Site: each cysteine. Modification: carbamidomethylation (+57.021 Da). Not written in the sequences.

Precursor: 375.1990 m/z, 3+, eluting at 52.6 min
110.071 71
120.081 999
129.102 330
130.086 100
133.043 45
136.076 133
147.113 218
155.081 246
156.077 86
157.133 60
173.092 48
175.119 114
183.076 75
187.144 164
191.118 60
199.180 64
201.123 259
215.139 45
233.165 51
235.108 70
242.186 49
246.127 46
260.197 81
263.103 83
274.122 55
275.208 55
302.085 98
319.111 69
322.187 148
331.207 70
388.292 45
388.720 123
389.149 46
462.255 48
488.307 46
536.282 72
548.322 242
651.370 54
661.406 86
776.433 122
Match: EAFDICLKK (confidence 99%)
Molecular formula: C50H82N12O15S | Monoisotopic mass: 1122.5743 Da | Share of listed intensity explained: 61% | Order not fixed by the main ion series: E1-A2
Matched peaks:
- y(1), 147.113
- y(2), 275.208
- y(3), 388.292
- y(4), 548.322
- y(5), 661.406
- y(5)^2+, 331.207
- y(6), 776.433
- y(6)^2+, 388.720
- y(7)^2+, 462.255
- y(1)-H2O, 129.102
- y(1)-NH3, 130.086
- b(2)-H2O, 183.076
- a(2), 173.092
- int FD-CO, 235.108
- int LK, 242.186
- int IC-CO, 246.127
- int FD, 263.103
- int IC, 274.122
- int DIC, 389.149
- imm. F, 120.081
- imm. C(cam), 133.043

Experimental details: Protein digestion was performed with trypsin. The spectra come from Orbitrap Exploris 480, and fragmentation was by HCD.